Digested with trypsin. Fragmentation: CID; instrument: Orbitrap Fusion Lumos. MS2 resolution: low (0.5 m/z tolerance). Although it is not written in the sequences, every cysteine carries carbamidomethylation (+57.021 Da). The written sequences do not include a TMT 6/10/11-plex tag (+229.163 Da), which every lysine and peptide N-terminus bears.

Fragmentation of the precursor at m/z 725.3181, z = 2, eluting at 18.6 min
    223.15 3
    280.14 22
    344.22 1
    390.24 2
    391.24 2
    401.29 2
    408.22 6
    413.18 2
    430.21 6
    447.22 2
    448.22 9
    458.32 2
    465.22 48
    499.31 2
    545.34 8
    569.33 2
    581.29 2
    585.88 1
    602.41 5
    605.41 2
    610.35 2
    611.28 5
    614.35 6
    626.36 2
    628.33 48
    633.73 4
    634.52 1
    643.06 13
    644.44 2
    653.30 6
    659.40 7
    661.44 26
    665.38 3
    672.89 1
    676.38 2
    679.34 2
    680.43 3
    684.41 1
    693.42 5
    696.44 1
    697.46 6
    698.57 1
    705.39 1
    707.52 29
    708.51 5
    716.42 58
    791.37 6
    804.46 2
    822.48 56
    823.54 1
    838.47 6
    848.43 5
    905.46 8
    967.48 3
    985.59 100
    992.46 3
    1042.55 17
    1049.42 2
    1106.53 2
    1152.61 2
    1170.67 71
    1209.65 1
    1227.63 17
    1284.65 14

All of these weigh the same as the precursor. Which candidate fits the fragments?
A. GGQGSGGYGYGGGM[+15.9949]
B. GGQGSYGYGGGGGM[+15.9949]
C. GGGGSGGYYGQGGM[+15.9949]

Final answer: C, GGGGSGGYYGQGGM[+15.9949]. Matches among the b and y ions: 8 for A, 8 for B and 23 for C.

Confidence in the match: almost certain, 99%
Annotated peaks: y2 = 223.15, y3 = 280.14, y4 = 408.22, a4 = 430.21, y5-NH3 = 448.22, b4 = 458.32, y5 = 465.22, b5 = 545.34, b6 = 602.41, y6-NH3 = 611.28, y6 = 628.33, b7 = 659.40, parent-H2O++ = 716.42, y7 = 791.37, b8-H2O = 804.46, b8 = 822.48, b8 iso1 = 823.54, y8 = 848.43, y9 = 905.46, b9-H2O = 967.48, b9 = 985.59, y10 = 992.46, b10 = 1042.55, y11 = 1049.42, b11-H2O = 1152.61, b11 = 1170.67, b12-H2O = 1209.65, b12 = 1227.63, b13 = 1284.65